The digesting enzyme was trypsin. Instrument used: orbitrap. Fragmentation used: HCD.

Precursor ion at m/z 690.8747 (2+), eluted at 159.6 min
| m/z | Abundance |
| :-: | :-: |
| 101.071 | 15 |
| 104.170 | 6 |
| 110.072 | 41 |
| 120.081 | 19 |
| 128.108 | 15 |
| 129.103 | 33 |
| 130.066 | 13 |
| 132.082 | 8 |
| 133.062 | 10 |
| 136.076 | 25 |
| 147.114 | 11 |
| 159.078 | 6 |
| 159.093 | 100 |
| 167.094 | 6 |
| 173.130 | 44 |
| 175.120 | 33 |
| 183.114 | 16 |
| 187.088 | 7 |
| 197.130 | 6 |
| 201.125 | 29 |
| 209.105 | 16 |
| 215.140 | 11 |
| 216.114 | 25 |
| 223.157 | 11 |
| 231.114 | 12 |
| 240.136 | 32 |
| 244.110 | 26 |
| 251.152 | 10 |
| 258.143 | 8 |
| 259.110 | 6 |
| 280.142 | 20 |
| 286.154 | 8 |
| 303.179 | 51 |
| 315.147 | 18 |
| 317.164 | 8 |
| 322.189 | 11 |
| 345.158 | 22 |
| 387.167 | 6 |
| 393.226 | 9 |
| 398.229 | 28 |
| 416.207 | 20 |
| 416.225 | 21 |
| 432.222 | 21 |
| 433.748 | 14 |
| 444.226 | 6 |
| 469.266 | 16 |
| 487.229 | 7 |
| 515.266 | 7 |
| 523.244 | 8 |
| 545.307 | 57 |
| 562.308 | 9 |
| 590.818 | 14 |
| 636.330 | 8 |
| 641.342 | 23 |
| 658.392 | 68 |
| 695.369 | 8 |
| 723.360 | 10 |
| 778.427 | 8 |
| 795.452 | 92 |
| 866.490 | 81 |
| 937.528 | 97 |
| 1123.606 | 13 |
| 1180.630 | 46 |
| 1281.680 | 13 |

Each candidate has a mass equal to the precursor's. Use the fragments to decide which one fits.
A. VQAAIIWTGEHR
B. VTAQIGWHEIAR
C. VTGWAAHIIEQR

It is C, VTGWAAHIIEQR.

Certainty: 0.99
Peaks accounted for:
m/z 101.071: Q immonium
m/z 110.072: H immonium
m/z 159.078: int(TG)
m/z 159.093: W immonium
m/z 173.130: a2
m/z 175.120: y1
m/z 183.114: b2-H2O
m/z 201.125: b2
m/z 209.105: int(AH)
m/z 216.114: int(GW-CO)
m/z 223.157: int(HI-CO)
m/z 240.136: b3-H2O
m/z 244.110: int(GW)
m/z 251.152: int(HI)
m/z 280.142: int(AAH)
m/z 286.154: y2-NH3
m/z 303.179: y2
m/z 315.147: int(GWA)
m/z 322.189: int(AHI)
m/z 345.158: int(TGW)
m/z 393.226: int(AAHI)
m/z 398.229: y6++
m/z 432.222: y3
m/z 433.748: y7++
m/z 444.226: b4
m/z 469.266: y8++
m/z 515.266: b5
m/z 545.307: y4
m/z 562.308: y9++
m/z 590.818: y10++
m/z 641.342: y11++
m/z 658.392: y5
m/z 695.369: a7
m/z 723.360: b7
m/z 778.427: y6-NH3
m/z 795.452: y6
m/z 866.490: y7
m/z 937.528: y8
m/z 1123.606: y9
m/z 1180.630: y10
m/z 1281.680: y11